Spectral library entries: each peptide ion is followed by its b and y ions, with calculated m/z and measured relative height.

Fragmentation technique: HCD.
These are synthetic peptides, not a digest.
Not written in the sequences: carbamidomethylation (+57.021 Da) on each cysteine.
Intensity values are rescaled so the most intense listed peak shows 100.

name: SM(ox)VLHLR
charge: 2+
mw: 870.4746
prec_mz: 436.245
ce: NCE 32
masses: [175.119, 235.075, 269.677, 288.203, 319.211, 334.143, 392.729, 425.262, 447.227, 538.346, 584.286, 637.414, 697.370, 784.450]
heights: [24, 52, 8, 17, 10, 16, 7, 55, 1, 82, 2, 100, 1, 1]
annotation: ["y1", "b2", "y4^2", "y2", "y5^2", "b3", "y6^2", "y3", "b4", "y4", "b5", "y5", "b6", "y6"]

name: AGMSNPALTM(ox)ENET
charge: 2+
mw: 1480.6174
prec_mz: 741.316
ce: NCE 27
masses: [120.066, 260.106, 347.138, 363.151, 461.181, 558.234, 629.271, 639.229, 740.277, 742.355, 843.403, 853.361, 990.438, 1021.451, 1119.481, 1135.494, 1233.524, 1362.566]
heights: [18, 33, 26, 13, 77, 19, 48, 22, 74, 96, 21, 26, 12, 100, 20, 6, 19, 5]
annotation: ["y1", "b3", "b4", "y3", "b5", "b6", "b7", "y5", "y6", "b8", "b9", "y7", "b10", "y9", "b11", "y10", "b12", "b13"]

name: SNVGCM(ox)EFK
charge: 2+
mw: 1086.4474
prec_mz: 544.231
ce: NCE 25
masses: [147.113, 202.082, 294.181, 301.151, 358.172, 365.649, 394.159, 423.224, 443.694, 500.715, 518.203, 570.259, 665.238, 730.290, 787.311, 794.281, 886.380, 941.349, 1000.423]
heights: [8, 89, 8, 18, 3, 1, 2, 2, 24, 4, 1, 7, 1, 17, 100, 1, 42, 1, 1]
annotation: ["y1", "b2", "y2", "b3", "b4", "y5^2", "y6^2", "y3", "y7^2", "y8^2", "b5", "y4", "b6", "y5", "y6", "b7", "y7", "b8", "y8"]

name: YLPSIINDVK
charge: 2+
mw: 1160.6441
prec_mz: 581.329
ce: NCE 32
masses: [147.113, 246.181, 277.155, 351.213, 361.208, 443.256, 461.239, 475.251, 499.798, 588.335, 701.419, 788.451, 885.504, 998.588]
heights: [10, 29, 15, 1, 3, 100, 1, 16, 2, 27, 27, 49, 100, 1]
annotation: ["y1", "y2", "b2", "y6^2", "y3", "y8^2", "b4", "y4", "y9^2", "y5", "y6", "y7", "y8", "y9"]

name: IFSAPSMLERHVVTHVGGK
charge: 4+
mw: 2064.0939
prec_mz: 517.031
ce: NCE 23
masses: [131.081, 147.113, 204.134, 261.156, 261.160, 348.192, 360.224, 398.737, 419.229, 467.267, 516.282, 517.280, 545.317, 549.631, 569.300, 573.310, 598.331, 602.321, 602.322, 603.314, 609.839, 635.324, 651.344, 666.381, 697.399, 731.901, 775.417, 823.943, 859.462, 902.978, 902.980]
heights: [3, 1, 1, 16, 16, 2, 1, 1, 1, 1, 3, 65, 1, 49, 1, 11, 2, 100, 100, 10, 1, 1, 37, 2, 3, 1, 2, 13, 2, 1, 1]
annotation: ["y3^2", "y1", "y2", "y3", "b2", "b3", "y4", "y8^2", "b4", "y9^2", "b5", "y14^3", "y10^2", "y15^3", "b15^3", "y16^3", "y6", "y17^3", "b16^3", "b6", "y11^2", "b11^2", "y18^3", "y12^2", "y7", "y13^2", "y14^2", "y15^2", "y16^2", "y17^2", "b16^2"]

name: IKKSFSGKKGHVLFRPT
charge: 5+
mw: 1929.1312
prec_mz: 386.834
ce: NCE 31
masses: [120.066, 217.118, 242.186, 373.219, 400.240, 433.263, 520.288, 520.960, 563.658, 599.856, 633.372, 663.886, 732.440, 780.936]
heights: [68, 19, 4, 17, 10, 6, 100, 6, 12, 7, 56, 11, 13, 8]
annotation: ["y1", "y2", "b2", "y3", "b11^3", "b12^3", "y4", "y14^3", "y15^3", "b11^2", "y5", "y12^2", "y6", "y14^2"]

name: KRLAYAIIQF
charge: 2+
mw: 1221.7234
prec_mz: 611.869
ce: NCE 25
masses: [166.086, 285.203, 294.145, 352.216, 398.287, 407.229, 408.758, 465.300, 469.325, 520.313, 529.329, 591.350, 632.388, 703.425, 754.413, 816.509, 929.593, 1057.652, 1094.636]
heights: [9, 1, 37, 2, 1, 14, 31, 28, 3, 4, 63, 1, 7, 15, 1, 81, 100, 9, 1]
annotation: ["y1", "b2", "y2", "b6^2", "b3", "y3", "b7^2", "b8^2", "b4", "y4", "b9^2", "y5", "b5", "b6", "y6", "b7", "b8", "b9", "y9"]

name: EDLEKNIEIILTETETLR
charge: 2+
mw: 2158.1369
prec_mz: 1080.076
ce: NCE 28
masses: [175.119, 245.077, 358.161, 487.203, 615.298, 619.341, 729.341, 748.384, 836.978, 842.425, 849.431, 901.499, 958.041, 962.515, 971.468, 1015.554, 1075.599, 1084.552, 1188.683, 1197.636, 1310.720, 1317.726, 1430.810, 1544.853, 1672.948]
heights: [7, 10, 6, 14, 6, 12, 28, 16, 27, 33, 35, 14, 31, 52, 15, 9, 62, 19, 45, 14, 8, 100, 44, 74, 13]
annotation: ["y1", "b2", "b3", "b4", "b5", "y5", "b6", "y6", "y14^2", "b7", "y7", "y15^2", "y16^2", "y8", "b8", "y17^2", "y9", "b9", "y10", "b10", "b11", "y11", "y12", "y13", "y14"]

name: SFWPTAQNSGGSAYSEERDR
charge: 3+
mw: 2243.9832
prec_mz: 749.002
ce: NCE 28
masses: [175.119, 235.108, 421.187, 575.290, 613.773, 657.289, 714.311, 778.340, 813.859, 864.383, 912.909, 1005.949]
heights: [6, 7, 5, 1, 2, 3, 7, 7, 12, 15, 100, 8]
annotation: ["y1", "b2", "b3", "y4", "y11^2", "y12^2", "y13^2", "y14^2", "y15^2", "y16^2", "y17^2", "y18^2"]

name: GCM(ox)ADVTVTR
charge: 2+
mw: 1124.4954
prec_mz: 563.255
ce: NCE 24
masses: [175.119, 218.059, 276.167, 365.095, 375.235, 381.211, 436.132, 454.729, 476.283, 534.744, 551.159, 575.351, 650.227, 690.378, 751.275, 761.415, 850.343, 908.451, 951.391]
heights: [7, 57, 27, 27, 15, 1, 19, 58, 53, 23, 15, 28, 21, 59, 5, 83, 5, 100, 1]
annotation: ["y1", "b2", "y2", "b3", "y3", "y7^2", "b4", "y8^2", "y4", "y9^2", "b5", "y5", "b6", "y6", "b7", "y7", "b8", "y8", "b9"]

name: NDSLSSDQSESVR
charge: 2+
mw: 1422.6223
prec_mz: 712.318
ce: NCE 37
masses: [175.119, 230.077, 274.187, 317.109, 361.219, 490.262, 577.294, 705.353, 820.380, 907.412, 994.444, 1107.528, 1194.560]
heights: [30, 64, 6, 22, 16, 5, 20, 41, 16, 36, 100, 21, 18]
annotation: ["y1", "b2", "y2", "b3", "y3", "y4", "y5", "y6", "y7", "y8", "y9", "y10", "y11"]

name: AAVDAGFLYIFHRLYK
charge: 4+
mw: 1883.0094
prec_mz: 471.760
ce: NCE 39
masses: [143.081, 147.113, 242.150, 310.176, 357.177, 358.714, 423.260, 428.214, 432.248, 485.235, 488.790, 570.322, 579.361, 626.864, 632.304, 716.420, 728.909, 745.388, 764.427, 821.941, 863.489, 976.573, 1139.636, 1252.720, 1456.810]
heights: [27, 17, 5, 12, 9, 18, 6, 3, 37, 7, 20, 30, 24, 10, 2, 55, 3, 1, 3, 2, 100, 45, 31, 7, 1]
annotation: ["b2", "y1", "b3", "y2", "b4", "y5^2", "y3", "b5", "y6^2", "b6", "y7^2", "y8^2", "y4", "y9^2", "b7", "y5", "y11^2", "b8", "y12^2", "y13^2", "y6", "y7", "y8", "y9", "y11"]